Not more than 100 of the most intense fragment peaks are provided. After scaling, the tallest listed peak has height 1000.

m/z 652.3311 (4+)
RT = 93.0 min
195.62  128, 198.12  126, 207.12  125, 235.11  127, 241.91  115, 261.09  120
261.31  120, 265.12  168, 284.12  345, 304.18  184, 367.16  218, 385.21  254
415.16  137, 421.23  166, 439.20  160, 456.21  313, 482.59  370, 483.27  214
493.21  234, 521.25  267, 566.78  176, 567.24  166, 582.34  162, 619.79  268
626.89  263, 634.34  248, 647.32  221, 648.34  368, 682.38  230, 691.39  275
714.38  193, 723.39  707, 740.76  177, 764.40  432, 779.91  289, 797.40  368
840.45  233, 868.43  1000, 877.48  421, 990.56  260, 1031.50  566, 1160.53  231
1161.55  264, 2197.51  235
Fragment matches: int(YA-CO) (207.12), int(YA) (235.11), int(PAD) (284.12), int(PADTA) (456.21), y13 3+ (482.59), b4 (521.25), b5 (634.34), y13-CH4SO 2+ (691.39), y13-H2O 2+ (714.38), y13 2+ (723.39), y6 (764.40), b6 (797.40), b7 (868.43), y7 (877.48), y8 (990.56), b8 (1031.50), b9 (1160.53), b9 iso1 (1161.55)
Rank 1: YSNRLYAYEPADTALLLDNM(+15.99)KK selected as M+1
Probability: 90%
PTMs: oxidation on M20; Molecular formula: C116H181N29O37S; Monoisotopic mass: 2604.2894 Da; Matched intensity: 56%; Measured neutral mass: 2605.295 Da (M+1 peak); Order not shown by the fragments: Y1-R4, P10-A14, L17-K22

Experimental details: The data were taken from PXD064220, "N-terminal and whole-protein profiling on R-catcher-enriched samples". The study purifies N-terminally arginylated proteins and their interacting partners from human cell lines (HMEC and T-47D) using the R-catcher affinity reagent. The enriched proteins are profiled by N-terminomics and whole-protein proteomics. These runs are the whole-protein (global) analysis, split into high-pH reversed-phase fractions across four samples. The sample: organism: Homo sapiens; material: cell line lysate, R-catcher-enriched proteins; treatment: R-catcher pull-down (N-terminal arginylation binder); extract: whole-protein tryptic digest, high-pH RPLC fractionated; fraction: high-pH fraction 08. Enzyme used for proteolysis: trypsin. Tandem mass spectra were obtained on Q Exactive by means of HCD fragmentation.